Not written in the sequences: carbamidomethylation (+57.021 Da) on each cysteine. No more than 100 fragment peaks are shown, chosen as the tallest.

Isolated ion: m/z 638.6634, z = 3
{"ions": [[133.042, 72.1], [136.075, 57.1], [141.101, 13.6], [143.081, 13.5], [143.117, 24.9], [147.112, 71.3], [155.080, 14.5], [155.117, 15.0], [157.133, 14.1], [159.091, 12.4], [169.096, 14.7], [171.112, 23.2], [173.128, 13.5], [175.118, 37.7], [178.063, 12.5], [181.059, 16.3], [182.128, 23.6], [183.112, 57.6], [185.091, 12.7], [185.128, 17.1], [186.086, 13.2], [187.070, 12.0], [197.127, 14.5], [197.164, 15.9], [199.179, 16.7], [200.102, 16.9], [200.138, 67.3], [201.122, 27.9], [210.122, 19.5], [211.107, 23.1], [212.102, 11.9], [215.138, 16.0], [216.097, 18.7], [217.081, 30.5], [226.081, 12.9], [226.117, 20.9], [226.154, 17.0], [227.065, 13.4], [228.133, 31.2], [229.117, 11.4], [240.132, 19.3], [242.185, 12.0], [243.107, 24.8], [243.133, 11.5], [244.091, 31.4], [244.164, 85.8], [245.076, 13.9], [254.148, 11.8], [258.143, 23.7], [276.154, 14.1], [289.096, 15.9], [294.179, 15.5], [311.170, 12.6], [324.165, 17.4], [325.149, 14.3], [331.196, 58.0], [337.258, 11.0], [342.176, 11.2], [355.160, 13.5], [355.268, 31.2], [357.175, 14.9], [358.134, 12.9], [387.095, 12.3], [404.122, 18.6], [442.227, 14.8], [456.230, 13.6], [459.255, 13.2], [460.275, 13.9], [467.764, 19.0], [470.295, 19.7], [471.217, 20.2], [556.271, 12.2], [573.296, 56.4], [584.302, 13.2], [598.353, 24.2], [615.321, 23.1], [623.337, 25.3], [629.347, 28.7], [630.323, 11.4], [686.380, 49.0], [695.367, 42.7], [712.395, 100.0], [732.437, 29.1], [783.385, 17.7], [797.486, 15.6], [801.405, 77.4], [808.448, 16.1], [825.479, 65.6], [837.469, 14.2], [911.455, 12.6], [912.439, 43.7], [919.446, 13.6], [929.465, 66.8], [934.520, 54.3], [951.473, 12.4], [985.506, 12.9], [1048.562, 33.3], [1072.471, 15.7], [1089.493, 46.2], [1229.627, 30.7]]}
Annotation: 147.112 y(1) +K | 244.164 y(2) +P | 331.196 y(3) +S | 459.255 y(4) +Q | 573.296 y(5) +N | 686.380 y(6) +L | 801.405 y(7) +D | 929.465 y(8) +Q | 1089.493 y(9) +C | 242.185 b(2) +KL | 355.268 b(3) +L | 470.295 b(4) +D | 598.353 b(5) +Q | 712.395 b(6) +N | 825.479 b(7) +L | 985.506 b(8) +C | 226.154 y(2)-H2O | 442.227 y(4)-NH3 | 556.271 y(5)-NH3 | 911.455 y(8)-H2O | 912.439 y(8)-NH3 | 456.230 y(8)-H2O^2+ | 1072.471 y(9)-NH3 | 337.258 b(3)-H2O | 695.367 b(6)-NH3 | 808.448 b(7)-NH3 | 797.486 a(7) | 357.175 internal LDQ | 358.134 internal DQN | 404.122 internal CQD | 471.217 internal LDQN | 133.042 C(cam) immonium
Proposed sequence: KLLDQNLCQDLNQSPK - near certain
Molecular formula: C80H136N24O28S
Theoretical neutral mass: 1912.9677 Da
Intensity explained: 45%
Protein: Desmoplakin b (LOC115591463, A0A671W225)
Precursor neutral mass: 1912.968 Da
Residues whose order the peaks leave open: K1-L2
Probable second peptide in the scan: QVNPTLYALEK/2 at m/z 638.35, with 228.133 b(2) | 276.154 y(2) | 342.176 b(3) | 460.275 y(4) | 623.337 y(5) | 837.469 y(7) | 934.520 y(8) | 1048.562 y(9)

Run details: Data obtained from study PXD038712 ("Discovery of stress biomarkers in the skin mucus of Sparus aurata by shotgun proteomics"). Species of origin: Sparus aurata. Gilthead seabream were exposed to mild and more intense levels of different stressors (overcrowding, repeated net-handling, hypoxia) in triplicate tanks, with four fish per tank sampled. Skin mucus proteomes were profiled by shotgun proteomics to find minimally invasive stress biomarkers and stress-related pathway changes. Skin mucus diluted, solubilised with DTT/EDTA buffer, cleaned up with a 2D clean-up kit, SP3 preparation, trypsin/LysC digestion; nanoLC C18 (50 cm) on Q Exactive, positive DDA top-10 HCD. Recorded for this sample: material: skin mucus; treatment: hypoxia. Protein cleavage by trypsin. Acquisition was done on Q Exactive.